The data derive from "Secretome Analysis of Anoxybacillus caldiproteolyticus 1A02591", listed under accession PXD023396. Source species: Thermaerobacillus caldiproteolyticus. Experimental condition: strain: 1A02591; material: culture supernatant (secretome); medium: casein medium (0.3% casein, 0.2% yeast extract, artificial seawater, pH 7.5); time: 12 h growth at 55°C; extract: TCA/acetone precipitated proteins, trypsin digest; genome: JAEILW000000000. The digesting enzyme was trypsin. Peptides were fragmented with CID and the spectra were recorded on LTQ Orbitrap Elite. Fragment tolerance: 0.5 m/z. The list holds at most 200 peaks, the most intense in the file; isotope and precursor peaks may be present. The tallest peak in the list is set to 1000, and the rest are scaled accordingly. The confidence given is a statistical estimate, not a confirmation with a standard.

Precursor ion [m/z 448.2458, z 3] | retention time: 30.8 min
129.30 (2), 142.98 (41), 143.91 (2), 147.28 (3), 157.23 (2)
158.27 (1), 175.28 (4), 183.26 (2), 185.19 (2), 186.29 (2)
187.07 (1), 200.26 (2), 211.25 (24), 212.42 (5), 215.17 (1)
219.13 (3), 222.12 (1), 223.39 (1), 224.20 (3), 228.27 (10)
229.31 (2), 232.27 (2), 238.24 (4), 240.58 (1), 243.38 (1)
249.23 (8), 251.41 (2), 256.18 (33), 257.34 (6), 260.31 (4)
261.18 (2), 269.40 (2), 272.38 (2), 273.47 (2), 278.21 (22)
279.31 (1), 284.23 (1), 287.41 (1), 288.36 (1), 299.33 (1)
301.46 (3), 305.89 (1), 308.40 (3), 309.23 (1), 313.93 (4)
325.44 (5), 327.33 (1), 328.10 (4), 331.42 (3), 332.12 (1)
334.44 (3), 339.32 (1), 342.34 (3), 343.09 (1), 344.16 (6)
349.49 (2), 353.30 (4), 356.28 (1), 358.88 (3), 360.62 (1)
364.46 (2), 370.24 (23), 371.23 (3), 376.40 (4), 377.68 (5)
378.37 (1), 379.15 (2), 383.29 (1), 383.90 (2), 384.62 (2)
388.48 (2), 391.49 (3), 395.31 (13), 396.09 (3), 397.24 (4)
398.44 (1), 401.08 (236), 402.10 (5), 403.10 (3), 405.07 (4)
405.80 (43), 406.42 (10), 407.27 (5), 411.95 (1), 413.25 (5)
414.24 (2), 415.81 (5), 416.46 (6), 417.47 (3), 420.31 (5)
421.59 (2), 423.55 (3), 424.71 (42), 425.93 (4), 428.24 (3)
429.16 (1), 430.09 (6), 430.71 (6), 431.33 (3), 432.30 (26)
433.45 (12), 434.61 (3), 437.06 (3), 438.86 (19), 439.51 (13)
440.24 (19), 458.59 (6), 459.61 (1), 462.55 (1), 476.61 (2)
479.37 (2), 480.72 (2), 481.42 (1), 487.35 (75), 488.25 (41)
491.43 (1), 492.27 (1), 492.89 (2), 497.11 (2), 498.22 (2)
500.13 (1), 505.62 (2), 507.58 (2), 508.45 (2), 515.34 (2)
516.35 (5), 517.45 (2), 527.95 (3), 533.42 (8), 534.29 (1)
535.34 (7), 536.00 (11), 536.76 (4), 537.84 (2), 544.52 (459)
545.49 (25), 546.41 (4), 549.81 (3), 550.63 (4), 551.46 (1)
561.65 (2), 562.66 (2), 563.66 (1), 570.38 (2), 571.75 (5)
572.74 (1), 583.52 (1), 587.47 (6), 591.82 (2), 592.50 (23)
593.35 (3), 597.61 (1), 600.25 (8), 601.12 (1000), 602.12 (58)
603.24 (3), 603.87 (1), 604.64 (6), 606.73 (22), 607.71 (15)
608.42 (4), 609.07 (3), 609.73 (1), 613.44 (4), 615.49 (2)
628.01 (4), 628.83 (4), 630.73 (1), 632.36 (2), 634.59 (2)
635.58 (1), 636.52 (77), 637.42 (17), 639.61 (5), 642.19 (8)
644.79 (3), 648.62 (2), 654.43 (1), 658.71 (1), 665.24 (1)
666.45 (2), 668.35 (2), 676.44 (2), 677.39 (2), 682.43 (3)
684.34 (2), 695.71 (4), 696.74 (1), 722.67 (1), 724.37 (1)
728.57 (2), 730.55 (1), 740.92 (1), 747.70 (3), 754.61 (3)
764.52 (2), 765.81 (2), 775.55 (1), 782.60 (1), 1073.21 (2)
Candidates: {"AAINYAIEHGRK": "90%"}
Modified residues: none
Chemical formula: C59H95N19O17
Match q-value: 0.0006
Protein match: Isocitrate dehydrogenase [NADP] (HNR31_000536, A0A7V9Z4B3)
Measured neutral mass: 1341.716 Da
Peak labels: y7++ (405.80); y8++ (487.35); y9++ (544.52); y10++ (601.12); y10+++ (401.08); y11++ (636.52); y11+++ (424.71); b2 (142.98); b3 (256.18)